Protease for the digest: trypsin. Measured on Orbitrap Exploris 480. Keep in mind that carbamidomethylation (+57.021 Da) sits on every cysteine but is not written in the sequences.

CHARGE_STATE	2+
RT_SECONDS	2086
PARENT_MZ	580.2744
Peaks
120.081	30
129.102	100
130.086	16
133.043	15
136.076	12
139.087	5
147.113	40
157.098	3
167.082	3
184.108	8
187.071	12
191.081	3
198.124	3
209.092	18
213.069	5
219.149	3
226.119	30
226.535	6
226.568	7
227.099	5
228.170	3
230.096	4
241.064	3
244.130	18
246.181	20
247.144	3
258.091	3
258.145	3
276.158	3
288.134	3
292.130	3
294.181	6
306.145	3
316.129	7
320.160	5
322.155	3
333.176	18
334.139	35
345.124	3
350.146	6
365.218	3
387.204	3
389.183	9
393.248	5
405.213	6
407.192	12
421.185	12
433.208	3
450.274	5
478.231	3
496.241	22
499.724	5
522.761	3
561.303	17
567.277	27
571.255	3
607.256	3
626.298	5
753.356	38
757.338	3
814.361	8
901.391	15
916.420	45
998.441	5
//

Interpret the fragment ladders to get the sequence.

Precursor: m/z 580.2744; charge: 2+; neutral mass: 1158.534 Da.

y ladder, read from the C-terminal end, beginning with water plus a proton (19.018):
y1 147.113: +128.095 = K
y2 276.158: +129.045 = E
y3 333.176: +57.018 = G
y4 496.241: +163.065 = Y
y5 567.277: +71.036 = A
y6 753.356: +186.079 = W
y7 916.420: +163.064 = Y
Last y -> MH+ (whole peptide): 243.12 = a gap, perhaps D + K, or R + S

The b series goes from the N-terminus, and its starting value is a proton (1.007):
b2 244.130: +243.123 = a gap, perhaps D + K, or R + S
b3 407.192: +163.062 = Y

What the steps support is <243.123>YWAYGEK; they leave the rest open.

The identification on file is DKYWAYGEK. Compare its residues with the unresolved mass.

243.123 = DK (calculated 243.122)
Total: 1158.535 Da calculated, 1158.534 Da from the precursor.

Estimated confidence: 99%
Peaks accounted for: 129.102 is y1-18; 130.086 is y1-17; 136.076 is immonium Y; 147.113 is y1; 187.071 is int. GE; 226.119 is b2-18; 227.099 is b2-17; 244.130 is b2; 258.145 is y2-18; 276.158 is y2; 288.134 is b4-18(2+); 292.130 is int. AYG; 333.176 is y3; 389.183 is b3-18; 407.192 is b3; 421.185 is int. YWA; 478.231 is y4-18; 496.241 is y4; 522.761 is y8(2+); 567.277 is y5; 753.356 is y6; 916.420 is y7